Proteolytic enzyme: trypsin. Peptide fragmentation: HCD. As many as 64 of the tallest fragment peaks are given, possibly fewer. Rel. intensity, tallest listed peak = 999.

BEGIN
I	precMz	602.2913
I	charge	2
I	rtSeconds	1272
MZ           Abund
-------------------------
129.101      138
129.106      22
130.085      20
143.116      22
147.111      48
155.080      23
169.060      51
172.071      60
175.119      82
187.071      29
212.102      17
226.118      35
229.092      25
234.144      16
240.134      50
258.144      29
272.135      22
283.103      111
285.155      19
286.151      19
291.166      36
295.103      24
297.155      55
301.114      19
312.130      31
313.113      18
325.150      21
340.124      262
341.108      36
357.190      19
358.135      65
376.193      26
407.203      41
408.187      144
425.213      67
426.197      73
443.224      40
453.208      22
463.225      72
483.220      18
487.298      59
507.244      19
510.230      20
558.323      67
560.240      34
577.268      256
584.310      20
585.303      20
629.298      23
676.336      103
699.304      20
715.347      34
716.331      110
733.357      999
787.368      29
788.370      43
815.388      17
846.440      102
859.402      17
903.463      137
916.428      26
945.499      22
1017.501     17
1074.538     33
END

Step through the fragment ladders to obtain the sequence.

Since the precursor at m/z 602.2913 has charge 2+, its neutral mass is 1202.568 Da.

In the y series, reading runs from the C-terminus and begins at water plus a proton (19.018):
y1 175.119: +156.101 = R
y3 376.193: +201.074 = a gap, perhaps N + S
y4 463.225: +87.032 = S
y5 577.268: +114.043 = N
y6 676.336: +99.068 = V
y7 733.357: +57.021 = G
y8 846.440: +113.083 = L/I
y9 903.463: +57.023 = G
y10 1017.501: +114.038 = N
Delta (MH+ - last y): 186.07 = a gap, perhaps W, or A + D, or E + G

Series: b; read from: N-terminus; start: a proton (1.007):
b? 187.071: +186.064 = a gap, perhaps W, or A + D, or E + G
b? 301.114: +114.043 = N
b? 358.135: +57.021 = G

Partial sequence: [186.064]NGLGVNS[201.074]R. Leu and Ile weigh the same, so both are written L.

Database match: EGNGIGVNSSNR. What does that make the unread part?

EG accounts for the 186.064 gap (calc. 186.064).
SN accounts for the 201.074 gap (calc. 201.075).
The whole peptide comes to 1202.564 Da, against 1202.568 measured.

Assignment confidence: 99%
Fragment assignments: [(733.36, "y7"), (340.12, "b4-H2O"), (577.27, "y5"), (903.46, "y9"), (283.10, "b3-H2O"), (716.33, "y7-NH3"), (676.34, "y6"), (846.44, "y8"), (175.12, "y1"), (463.23, "y4"), (358.14, "b4"), (172.07, "int GN"), (169.06, "b2-H2O"), (341.11, "b4-NH3"), (560.24, "y5-NH3"), (715.35, "y7-H2O"), (187.07, "b2"), (376.19, "y3"), (229.09, "int GNG"), (272.14, "y2-NH3"), (453.21, "b5-H2O"), (510.23, "b6-H2O"), (301.11, "b3"), (285.16, "int NGI"), (1017.50, "y10")]